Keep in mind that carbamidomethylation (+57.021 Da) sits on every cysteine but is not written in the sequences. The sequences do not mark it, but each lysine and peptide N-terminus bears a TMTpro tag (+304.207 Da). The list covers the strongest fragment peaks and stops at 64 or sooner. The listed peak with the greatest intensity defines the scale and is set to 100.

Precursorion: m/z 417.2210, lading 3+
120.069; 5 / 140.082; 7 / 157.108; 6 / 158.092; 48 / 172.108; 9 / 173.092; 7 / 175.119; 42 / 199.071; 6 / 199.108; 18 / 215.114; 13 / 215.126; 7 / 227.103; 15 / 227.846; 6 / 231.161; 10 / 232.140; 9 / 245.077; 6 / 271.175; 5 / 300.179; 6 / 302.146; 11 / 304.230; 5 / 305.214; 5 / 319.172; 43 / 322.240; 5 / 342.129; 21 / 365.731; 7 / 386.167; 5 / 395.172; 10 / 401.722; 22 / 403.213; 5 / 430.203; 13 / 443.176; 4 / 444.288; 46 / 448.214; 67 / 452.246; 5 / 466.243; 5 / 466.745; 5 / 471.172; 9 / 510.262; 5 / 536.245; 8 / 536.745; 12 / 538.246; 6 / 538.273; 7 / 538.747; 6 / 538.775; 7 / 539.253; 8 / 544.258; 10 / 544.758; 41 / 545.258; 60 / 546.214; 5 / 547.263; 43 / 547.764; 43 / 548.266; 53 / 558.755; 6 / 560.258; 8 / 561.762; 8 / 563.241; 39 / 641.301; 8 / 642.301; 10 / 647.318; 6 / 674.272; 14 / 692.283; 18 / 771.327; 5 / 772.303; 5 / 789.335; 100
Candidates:
1. RPEDESGR	99%
Chemical formula: C44[13C]7H85N15[15N]2O19; Monoisotopic mass: 1248.6383 Da; Precursor error: +2.3 ppm; Bond coverage: 7 of 7; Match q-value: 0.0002; Source protein: Regulator of nonsense transcripts 3B (UPF3B, Q9BZI7); Residues: 336-343; Precursor neutral mass: 1248.641 Da; Residues the ladder does not order: none
Peak annotations: y1-H2O at 157.11, y1-NH3 at 158.09, y1 at 175.12, PE-CO internal at 199.11, y2-NH3 at 215.11, PE internal at 227.10, b1^2 at 231.16, y2 at 232.14, ED internal at 245.08, b2-NH3^2 at 271.18, y3-NH3 at 302.15, whole tag at 305.21, y3 at 319.17, PED internal at 342.13, y7-H2O^2 at 386.17, y7^2 at 395.17, b4^2 at 401.72, y4-H2O at 430.20, y4 at 448.21, b5^2 at 466.24, b5^2 13C at 466.75, PEDE internal at 471.17, b7^2 at 538.27, b7^2 13C at 538.78, y5-NH3 at 546.21, y5 at 563.24, y6-H2O at 674.27, y6 at 692.28, y7-H2O at 771.33, y7-NH3 at 772.30, y7 at 789.34

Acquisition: Biological source: Homo sapiens. The sample was digested using trypsin. The method of fragmentation was HCD.